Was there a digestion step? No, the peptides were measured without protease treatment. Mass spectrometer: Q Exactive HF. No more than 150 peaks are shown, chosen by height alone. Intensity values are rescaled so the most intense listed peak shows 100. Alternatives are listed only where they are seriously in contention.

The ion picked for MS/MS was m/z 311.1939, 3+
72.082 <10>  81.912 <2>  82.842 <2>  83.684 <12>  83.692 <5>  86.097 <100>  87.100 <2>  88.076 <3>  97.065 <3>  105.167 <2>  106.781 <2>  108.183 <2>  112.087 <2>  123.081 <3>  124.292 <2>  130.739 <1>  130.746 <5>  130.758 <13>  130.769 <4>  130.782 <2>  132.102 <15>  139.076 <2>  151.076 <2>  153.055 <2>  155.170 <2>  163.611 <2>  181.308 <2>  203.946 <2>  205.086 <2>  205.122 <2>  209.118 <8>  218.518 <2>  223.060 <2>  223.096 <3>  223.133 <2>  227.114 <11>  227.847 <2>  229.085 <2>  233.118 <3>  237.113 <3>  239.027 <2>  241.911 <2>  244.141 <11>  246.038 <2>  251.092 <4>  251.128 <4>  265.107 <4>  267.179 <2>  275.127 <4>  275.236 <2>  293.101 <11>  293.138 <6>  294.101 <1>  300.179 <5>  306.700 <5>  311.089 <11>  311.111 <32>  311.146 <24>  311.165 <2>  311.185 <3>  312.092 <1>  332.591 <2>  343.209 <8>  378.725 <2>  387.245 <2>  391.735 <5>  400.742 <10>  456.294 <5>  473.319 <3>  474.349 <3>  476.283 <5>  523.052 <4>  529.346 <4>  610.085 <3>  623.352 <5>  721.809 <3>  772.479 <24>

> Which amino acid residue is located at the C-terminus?
Leucine or isoleucine (L/I).

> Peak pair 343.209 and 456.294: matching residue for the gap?
With a residue mass of 113.084, leucine or isoleucine (L/I) matches the gap of 113.085.

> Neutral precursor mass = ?
930.560 Da, where the mass equals 3 times (m/z − 1.00728).

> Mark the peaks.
{"72.08": "imm. V", "86.10": "imm. L/I", "87.10": "imm. L/I iso1", "112.09": "imm. R-NH3", "132.10": "y1", "227.11": "b2-NH3", "244.14": "b2", "306.70": "b5++", "343.21": "b3", "391.74": "b7-H2O++", "400.74": "b7++", "456.29": "b4", "476.28": "y4"}

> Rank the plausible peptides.
SRVLRTSL 0.95

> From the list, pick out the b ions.
b2, b3, b4, b5 and b7.

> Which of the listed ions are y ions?
y1 and y4.